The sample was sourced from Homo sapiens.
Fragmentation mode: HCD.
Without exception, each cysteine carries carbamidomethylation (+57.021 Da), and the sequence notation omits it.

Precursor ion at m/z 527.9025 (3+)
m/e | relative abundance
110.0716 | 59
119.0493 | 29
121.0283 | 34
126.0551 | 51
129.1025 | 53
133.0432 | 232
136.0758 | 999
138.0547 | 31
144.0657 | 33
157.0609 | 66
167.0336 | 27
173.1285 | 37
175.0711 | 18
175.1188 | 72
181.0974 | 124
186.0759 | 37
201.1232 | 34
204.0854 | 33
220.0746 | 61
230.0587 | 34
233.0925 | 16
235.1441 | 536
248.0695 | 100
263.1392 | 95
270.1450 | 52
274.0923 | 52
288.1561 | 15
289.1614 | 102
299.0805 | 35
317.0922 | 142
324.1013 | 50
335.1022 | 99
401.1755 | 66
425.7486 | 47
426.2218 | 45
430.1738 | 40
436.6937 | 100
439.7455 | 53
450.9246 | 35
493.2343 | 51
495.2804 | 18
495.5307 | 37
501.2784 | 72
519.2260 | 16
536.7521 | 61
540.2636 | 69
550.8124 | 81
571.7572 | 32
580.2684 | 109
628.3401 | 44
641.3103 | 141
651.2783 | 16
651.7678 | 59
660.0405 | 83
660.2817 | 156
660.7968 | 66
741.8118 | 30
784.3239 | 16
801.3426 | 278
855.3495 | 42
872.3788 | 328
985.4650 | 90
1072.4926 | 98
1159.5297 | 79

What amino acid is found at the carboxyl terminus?
Arginine, written R.

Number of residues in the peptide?
A total of 13 residues.

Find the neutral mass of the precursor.
Applying (m/z − 1.00728) × 3 yields 1580.686 Da.

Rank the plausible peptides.
VYCSSLACTNHNR [firm]

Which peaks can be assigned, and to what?
y1 +R 175.12, y2 +N 289.16, y3 +H 426.22, y4 +N 540.26, y5 +T 641.31, y6 +C 801.34, y6++ 401.18, y7 +A 872.38, y7++ 436.69, y8 +L 985.47, y8++ 493.23, y9 +S 1072.49, y9++ 536.75, y10 +S 1159.53, y10++ 580.27, y11++ +C 660.28, y12++ +Y 741.81, b2 +VY 263.14, y6-NH3 784.32, y7-NH3 855.35, y10-NH3++ 571.76, y11-H2O++ 651.28, y11-NH3++ 651.77, a2 235.14, internal SS-H2O 157.06, internal SL-CO 173.13, internal SS 175.07, internal SL 201.12, internal CS-CO 220.07, internal CS-H2O 230.06, internal CS 248.07, internal SSL-H2O 270.15, internal SSL 288.16, internal CSS-H2O 317.09, internal YC 324.10, internal CSS 335.10, imm. H 110.07, imm. C(cam) 133.04, imm. Y 136.08